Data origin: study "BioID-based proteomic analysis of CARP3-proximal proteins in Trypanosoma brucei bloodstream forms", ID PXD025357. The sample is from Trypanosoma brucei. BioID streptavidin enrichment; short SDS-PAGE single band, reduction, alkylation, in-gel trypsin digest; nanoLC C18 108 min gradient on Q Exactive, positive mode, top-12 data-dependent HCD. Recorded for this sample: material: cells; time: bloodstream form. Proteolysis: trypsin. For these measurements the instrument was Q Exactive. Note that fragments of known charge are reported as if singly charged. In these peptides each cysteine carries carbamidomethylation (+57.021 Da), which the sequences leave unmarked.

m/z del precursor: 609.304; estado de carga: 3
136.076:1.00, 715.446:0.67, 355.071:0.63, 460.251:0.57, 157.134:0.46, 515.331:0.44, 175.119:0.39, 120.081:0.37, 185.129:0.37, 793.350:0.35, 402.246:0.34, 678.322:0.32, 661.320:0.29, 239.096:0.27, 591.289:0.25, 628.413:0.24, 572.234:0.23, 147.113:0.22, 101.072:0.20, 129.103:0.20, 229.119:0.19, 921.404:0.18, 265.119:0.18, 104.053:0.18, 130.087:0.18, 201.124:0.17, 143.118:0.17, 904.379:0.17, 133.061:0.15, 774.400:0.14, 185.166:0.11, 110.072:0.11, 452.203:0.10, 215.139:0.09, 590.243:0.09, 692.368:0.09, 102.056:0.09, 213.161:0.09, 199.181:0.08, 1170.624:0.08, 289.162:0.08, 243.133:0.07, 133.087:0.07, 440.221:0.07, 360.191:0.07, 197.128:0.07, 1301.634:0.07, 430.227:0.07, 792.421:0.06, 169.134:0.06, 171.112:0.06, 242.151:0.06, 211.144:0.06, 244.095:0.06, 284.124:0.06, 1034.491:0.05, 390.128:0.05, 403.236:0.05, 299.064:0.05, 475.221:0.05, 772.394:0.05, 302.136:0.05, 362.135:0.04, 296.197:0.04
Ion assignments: 147.11 y(1) +K, 403.24 y(4) +GQA, 460.25 y(5) +G, 591.29 y(6) +M, 678.32 y(7) +S, 793.35 y(8) +D, 921.40 y(9) +Q, 1034.49 y(10) +L, 302.14 b(3) +N(deam)SV, 792.42 b(7), 129.10 y(1)-18, 130.09 y(1)-17, 201.12 y(2)-17, 904.38 y(9)-17, 452.20 y(9)-18^2, 284.12 b(3)-18, 661.32 b(6)-18, 774.40 b(7)-18, 101.07 imm Q, 104.05 imm M, 136.08 imm Y
ID: N(deam)SVLTYLLQDSMGGQAK
Reliability: 98%
PTMs: deamidation on N1
Chemical formula: C78H128N20O28S
Calculated mass: 1824.8928 Da
Explained intensity: 40%
Cleavages seen: 9 of 16
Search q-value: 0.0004
Protein's organism: Trypanosoma brucei
Order taken from the database: N1-V3, L4-L7, G14-A16